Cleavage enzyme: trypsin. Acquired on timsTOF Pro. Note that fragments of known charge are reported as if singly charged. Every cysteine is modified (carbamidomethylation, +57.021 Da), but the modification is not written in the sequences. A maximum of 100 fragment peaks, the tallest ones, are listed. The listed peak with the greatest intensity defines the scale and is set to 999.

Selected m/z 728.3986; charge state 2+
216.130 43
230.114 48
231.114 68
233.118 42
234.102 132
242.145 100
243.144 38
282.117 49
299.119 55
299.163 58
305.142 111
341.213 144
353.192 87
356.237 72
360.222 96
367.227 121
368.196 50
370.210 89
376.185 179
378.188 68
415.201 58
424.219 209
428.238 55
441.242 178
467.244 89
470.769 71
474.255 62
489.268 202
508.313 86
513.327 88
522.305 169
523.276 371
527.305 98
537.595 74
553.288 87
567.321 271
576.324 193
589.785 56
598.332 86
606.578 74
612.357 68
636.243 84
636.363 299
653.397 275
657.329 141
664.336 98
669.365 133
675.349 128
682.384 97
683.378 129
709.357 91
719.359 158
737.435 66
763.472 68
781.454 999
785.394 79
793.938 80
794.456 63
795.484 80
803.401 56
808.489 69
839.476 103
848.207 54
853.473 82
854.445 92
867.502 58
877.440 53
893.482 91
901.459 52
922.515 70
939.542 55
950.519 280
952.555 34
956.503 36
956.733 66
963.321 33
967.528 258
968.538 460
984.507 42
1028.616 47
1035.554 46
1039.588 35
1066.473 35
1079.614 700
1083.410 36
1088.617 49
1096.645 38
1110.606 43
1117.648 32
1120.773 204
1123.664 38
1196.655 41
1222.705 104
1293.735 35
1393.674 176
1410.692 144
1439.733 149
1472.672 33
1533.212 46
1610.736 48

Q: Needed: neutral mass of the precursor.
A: 1454.783 Da. Working: subtract the proton mass 1.00728 from the m/z, then multiply by 2.

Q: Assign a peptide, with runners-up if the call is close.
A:
1) QLQAVLQWIAASQ: 99%

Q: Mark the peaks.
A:
  230.114 internal AAS
  305.142 y3
  370.210 b3
  376.185 y4
  424.219 b4-NH3
  441.242 b4
  489.268 y5
  522.305 b5-H2O
  636.363 b6-NH3
  653.397 b6
  657.329 y6-H2O
  675.349 y6
  781.454 b7
  785.394 y7-H2O
  803.401 y7
  939.542 a8
  950.519 b8-NH3
  967.528 b8
  1196.655 y11-H2O
  1222.705 b11

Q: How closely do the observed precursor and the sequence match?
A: Calc. m/z 728.4014, error -3.8 ppm.

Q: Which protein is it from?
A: A-kinase anchor protein 4 (Akap4, Q60662), residues 768 to 780; it is shared, with other genes numbering 1.